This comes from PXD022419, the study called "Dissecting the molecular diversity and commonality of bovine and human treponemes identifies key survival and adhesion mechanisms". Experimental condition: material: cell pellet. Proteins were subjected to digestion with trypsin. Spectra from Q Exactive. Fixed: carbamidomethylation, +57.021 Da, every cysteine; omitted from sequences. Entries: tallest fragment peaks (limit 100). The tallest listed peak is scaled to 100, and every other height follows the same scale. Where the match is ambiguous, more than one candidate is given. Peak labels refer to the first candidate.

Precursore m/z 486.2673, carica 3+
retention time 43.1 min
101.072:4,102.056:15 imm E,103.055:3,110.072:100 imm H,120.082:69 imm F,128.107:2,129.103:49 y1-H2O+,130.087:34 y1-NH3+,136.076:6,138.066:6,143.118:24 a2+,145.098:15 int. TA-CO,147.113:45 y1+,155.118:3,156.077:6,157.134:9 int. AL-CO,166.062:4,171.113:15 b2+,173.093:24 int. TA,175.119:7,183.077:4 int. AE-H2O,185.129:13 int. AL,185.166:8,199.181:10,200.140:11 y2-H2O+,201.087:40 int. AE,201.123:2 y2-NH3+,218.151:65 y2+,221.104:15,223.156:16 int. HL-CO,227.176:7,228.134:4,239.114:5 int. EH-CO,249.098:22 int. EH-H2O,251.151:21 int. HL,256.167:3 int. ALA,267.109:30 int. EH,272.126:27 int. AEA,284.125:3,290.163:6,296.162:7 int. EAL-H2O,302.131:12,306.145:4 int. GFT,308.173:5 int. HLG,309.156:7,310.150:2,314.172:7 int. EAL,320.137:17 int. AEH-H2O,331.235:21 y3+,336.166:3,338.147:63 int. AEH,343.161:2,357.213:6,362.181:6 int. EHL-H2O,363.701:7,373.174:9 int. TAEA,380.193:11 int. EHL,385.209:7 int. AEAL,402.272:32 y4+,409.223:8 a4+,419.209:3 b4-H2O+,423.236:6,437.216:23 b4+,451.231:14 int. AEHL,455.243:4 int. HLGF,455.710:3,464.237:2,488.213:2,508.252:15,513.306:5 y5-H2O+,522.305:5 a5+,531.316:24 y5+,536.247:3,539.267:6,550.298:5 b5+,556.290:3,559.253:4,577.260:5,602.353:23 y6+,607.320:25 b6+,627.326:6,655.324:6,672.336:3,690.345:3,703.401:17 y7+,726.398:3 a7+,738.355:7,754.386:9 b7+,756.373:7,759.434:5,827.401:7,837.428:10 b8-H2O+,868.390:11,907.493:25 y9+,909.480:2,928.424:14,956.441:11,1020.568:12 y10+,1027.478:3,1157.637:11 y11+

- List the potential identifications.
  1. VAEHLGFTAEALAK (confidence 0.99)

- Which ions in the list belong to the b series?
  b2, b4, b5, b6 and b7.

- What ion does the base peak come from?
  At m/z 110.072 the ion is imm H, which denotes the immonium ion of histidine.